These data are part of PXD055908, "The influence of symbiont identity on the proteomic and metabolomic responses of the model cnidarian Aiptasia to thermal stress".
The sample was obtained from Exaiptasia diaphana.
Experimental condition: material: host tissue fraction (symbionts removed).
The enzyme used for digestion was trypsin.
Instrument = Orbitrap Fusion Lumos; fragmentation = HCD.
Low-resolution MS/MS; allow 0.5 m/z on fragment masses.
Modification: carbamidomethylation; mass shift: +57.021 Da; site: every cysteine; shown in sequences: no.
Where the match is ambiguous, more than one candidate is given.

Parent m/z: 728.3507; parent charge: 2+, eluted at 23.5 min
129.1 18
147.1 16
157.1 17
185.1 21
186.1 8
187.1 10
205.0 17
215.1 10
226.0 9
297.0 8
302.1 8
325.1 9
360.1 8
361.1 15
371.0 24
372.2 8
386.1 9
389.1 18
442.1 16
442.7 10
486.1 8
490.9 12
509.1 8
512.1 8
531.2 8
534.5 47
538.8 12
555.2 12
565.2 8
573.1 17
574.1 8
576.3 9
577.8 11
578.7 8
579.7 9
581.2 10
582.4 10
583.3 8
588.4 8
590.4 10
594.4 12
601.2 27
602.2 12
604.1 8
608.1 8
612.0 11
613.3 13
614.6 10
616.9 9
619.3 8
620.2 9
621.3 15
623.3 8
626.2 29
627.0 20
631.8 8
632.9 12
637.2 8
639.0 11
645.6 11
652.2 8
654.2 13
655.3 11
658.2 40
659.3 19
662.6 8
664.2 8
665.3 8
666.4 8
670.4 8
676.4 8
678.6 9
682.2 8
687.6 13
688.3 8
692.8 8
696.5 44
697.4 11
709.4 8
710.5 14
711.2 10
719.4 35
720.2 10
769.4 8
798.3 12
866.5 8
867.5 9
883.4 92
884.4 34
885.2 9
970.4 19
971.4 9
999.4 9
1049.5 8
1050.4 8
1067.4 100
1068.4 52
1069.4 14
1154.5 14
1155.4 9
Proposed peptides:
1) M(ox)GPSPSPQGPGSNVK, 0.99
Mods: oxidation on M1; Molecular formula: C60H98N18O22S; Calculated mass: 1454.6824 Da; Precursor mass error: +3.1 ppm; Bond coverage: 9 of 14; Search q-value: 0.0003; From protein: Uncharacterized protein (A0A913WW47); Organism: Exaiptasia diaphana; Precursor neutral mass: 1454.687 Da
Fragment assignments:
y11+ 1067.4
y9+ 883.4
y11+ isotope 1068.4
y11++ 534.5
y7+ 658.2
prec-H2O++ 719.4
y9+ isotope 884.4
y13++ 626.2
y6+ 601.2
b4-H2O+ 371.0
y7+ isotope 659.3
y10+ 970.4
b4+ 389.1
y1-H2O+ 129.1
b6+ 573.1
b2+ 205.0
y1+ 147.1
a4+ 361.1
y12+ 1154.5
b8+ 798.3
b6-H2O+ 555.2
y6+ isotope 602.2
y12++ 577.8
b2-H2O+ 187.1
y12+ isotope 1155.4
y10+ isotope 971.4
b4-H2O+ isotope 372.2
b5+ 486.1
y11-H2O+ 1049.5
y3+ 360.1
y9-NH3+ 866.5
b3+ 302.1
b6+ isotope 574.1
b7-H2O+ 652.2